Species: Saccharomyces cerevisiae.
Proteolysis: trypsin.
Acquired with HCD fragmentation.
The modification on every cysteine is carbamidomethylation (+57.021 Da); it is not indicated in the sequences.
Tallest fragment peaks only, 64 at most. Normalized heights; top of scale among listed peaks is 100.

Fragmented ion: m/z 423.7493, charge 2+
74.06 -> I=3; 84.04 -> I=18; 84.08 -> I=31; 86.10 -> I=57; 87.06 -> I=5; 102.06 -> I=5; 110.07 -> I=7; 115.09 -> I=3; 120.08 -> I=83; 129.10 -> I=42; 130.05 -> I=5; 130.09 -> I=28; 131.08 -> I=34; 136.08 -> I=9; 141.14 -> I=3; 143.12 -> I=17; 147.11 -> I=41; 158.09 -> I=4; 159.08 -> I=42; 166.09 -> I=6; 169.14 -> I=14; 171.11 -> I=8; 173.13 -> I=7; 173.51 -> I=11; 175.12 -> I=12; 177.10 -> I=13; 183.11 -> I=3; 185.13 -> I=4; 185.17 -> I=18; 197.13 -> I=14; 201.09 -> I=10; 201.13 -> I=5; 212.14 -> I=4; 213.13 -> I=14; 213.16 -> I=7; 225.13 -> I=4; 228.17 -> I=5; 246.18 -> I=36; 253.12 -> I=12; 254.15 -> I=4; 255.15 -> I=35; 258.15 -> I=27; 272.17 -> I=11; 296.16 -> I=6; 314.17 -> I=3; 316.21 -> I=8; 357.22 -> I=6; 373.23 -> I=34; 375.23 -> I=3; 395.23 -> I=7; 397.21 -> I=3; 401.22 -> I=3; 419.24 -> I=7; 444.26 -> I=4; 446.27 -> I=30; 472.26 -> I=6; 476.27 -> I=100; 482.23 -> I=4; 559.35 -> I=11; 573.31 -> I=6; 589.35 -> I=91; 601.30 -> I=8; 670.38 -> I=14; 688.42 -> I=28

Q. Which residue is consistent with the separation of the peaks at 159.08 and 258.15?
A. The step is 99.07; valine (V) has residue mass 99.07 and matches it.

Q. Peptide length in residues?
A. A total of 8 residues.

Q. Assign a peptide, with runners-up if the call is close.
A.
#1 SAVLGFPR (confidence 99%)

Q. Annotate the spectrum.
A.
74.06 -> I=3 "?"; 84.04 -> I=18 "?"; 84.08 -> I=31 "?"; 86.10 -> I=57 "L/I immonium"; 87.06 -> I=5 "?"; 102.06 -> I=5 "?"; 110.07 -> I=7 "?"; 115.09 -> I=3 "?"; 120.08 -> I=83 "F immonium"; 129.10 -> I=42 "?"; 130.05 -> I=5 "?"; 130.09 -> I=28 "?"; 131.08 -> I=34 "a2"; 136.08 -> I=9 "?"; 141.14 -> I=3 "?"; 143.12 -> I=17 "int AV-CO"; 147.11 -> I=41 "?"; 158.09 -> I=4 "y1-NH3"; 159.08 -> I=42 "b2"; 166.09 -> I=6 "?"; 169.14 -> I=14 "?"; 171.11 -> I=8 "int AV"; 173.13 -> I=7 "?"; 173.51 -> I=11 "?"; 175.12 -> I=12 "y1"; 177.10 -> I=13 "?"; 183.11 -> I=3 "?"; 185.13 -> I=4 "?"; 185.17 -> I=18 "int VL-CO"; 197.13 -> I=14 "?"; 201.09 -> I=10 "?"; 201.13 -> I=5 "?"; 212.14 -> I=4 "?"; 213.13 -> I=14 "?"; 213.16 -> I=7 "int VL"; 225.13 -> I=4 "?"; 228.17 -> I=5 "?"; 246.18 -> I=36 "?"; 253.12 -> I=12 "?"; 254.15 -> I=4 "?"; 255.15 -> I=35 "y2-NH3"; 258.15 -> I=27 "b3"; 272.17 -> I=11 "y2"; 296.16 -> I=6 "?"; 314.17 -> I=3 "?"; 316.21 -> I=8 "?"; 357.22 -> I=6 "?"; 373.23 -> I=34 "?"; 375.23 -> I=3 "?"; 395.23 -> I=7 "?"; 397.21 -> I=3 "?"; 401.22 -> I=3 "?"; 419.24 -> I=7 "y3"; 444.26 -> I=4 "?"; 446.27 -> I=30 "?"; 472.26 -> I=6 "?"; 476.27 -> I=100 "y4"; 482.23 -> I=4 "?"; 559.35 -> I=11 "?"; 573.31 -> I=6 "?"; 589.35 -> I=91 "y5"; 601.30 -> I=8 "?"; 670.38 -> I=14 "?"; 688.42 -> I=28 "y6"

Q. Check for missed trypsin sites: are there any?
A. Missed sites: 0.

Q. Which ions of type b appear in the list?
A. b2 and b3.